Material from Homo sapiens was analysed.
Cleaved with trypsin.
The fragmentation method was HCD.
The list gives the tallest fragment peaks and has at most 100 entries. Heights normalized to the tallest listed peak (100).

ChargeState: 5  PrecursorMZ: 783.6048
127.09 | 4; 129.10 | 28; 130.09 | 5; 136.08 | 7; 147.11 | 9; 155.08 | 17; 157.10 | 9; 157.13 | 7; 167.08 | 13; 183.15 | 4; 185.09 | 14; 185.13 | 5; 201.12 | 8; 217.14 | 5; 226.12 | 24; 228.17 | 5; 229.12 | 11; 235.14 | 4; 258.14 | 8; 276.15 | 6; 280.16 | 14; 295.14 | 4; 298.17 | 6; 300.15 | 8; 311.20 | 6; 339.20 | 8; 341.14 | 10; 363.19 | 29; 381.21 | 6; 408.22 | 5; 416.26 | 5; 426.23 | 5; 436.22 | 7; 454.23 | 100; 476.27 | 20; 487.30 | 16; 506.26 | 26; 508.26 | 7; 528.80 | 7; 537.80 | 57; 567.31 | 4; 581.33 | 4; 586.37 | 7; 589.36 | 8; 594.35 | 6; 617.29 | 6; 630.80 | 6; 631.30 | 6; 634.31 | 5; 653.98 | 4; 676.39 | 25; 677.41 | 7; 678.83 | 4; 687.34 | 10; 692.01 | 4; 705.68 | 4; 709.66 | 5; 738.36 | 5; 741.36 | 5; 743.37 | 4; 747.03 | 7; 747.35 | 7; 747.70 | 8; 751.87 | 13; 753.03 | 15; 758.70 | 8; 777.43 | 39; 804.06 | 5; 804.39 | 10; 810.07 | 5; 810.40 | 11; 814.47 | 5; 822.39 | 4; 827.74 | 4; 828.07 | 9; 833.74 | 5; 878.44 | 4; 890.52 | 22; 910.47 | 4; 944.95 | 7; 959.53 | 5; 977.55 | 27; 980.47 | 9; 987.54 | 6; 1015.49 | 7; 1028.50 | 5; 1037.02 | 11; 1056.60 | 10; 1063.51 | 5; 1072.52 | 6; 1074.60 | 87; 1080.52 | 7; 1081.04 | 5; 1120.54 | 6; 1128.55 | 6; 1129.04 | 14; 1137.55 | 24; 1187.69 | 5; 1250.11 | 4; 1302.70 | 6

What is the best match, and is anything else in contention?
KVYDQPFHSSALEKEEALSNPGALDLPSLTSLLSEK
Confidence in the match: firm, 99%

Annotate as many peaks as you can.
127.09 is int(PG-CO), 129.10 is y(1)-H2O, 130.09 is y(1)-NH3, 136.08 is Y immonium, 147.11 is y(1), 155.08 is int(PG), 157.10 is int(PS-CO), 157.13 is int(AL-CO), 167.08 is int(PS-H2O), 185.09 is int(PS), 185.13 is int(AL), 201.12 is int(LS), 226.12 is int(QP), 228.17 is b(2), 229.12 is int(LD), 258.14 is y(2)-H2O, 276.15 is y(2), 280.16 is int(LPS-H2O), 298.17 is int(LPS), 300.15 is int(ALD), 339.20 is int(PGAL), 341.14 is int(DQP), 363.19 is y(3), 454.23 is int(PGALD), 476.27 is y(4), 506.26 is b(4), 508.26 is b(8)^2, 528.80 is y(10)-H2O^2, 537.80 is y(10)^2, 567.31 is int(PGALDL), 589.36 is y(5), 617.29 is b(5)-NH3, 630.80 is b(11)^2, 631.30 is b(11)^2 M+1, 634.31 is b(5), 653.98 is b(17)^3, 676.39 is y(6), 678.83 is b(12)-NH3^2, 687.34 is b(12)^2, 751.87 is b(13)^2, 758.70 is b(20)^3, 777.43 is y(7), 810.07 is b(22)^3, 810.40 is b(22)^3 M+1, 833.74 is b(23)^3, 878.44 is b(7), 890.52 is y(8), 944.95 is b(16)^2, 959.53 is y(9)-H2O, 977.55 is y(9), 980.47 is b(17)^2, 1015.49 is b(8), 1028.50 is b(18)-NH3^2, 1037.02 is b(18)^2, 1056.60 is y(10)-H2O, 1074.60 is y(10), 1080.52 is b(19)^2, 1128.55 is b(20)-H2O^2, 1129.04 is b(20)-NH3^2, 1137.55 is b(20)^2, 1187.69 is y(11), 1250.11 is b(23)^2, 1302.70 is y(12)

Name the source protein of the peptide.
CST complex subunit STN1 (STN1, Q9H668), residues 176 to 211.

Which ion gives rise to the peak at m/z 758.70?
m/z 758.70 = b(20)^3; the first 20 residues (KVYDQPFHSSALEKEEALSN), charge 3+.

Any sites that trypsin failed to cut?
2 missed, following K1 and K14.

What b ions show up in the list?
b2, b4, b5, b7, b8, b11, b12, b13, b16, b17, b18, b19, b20, b22 and b23.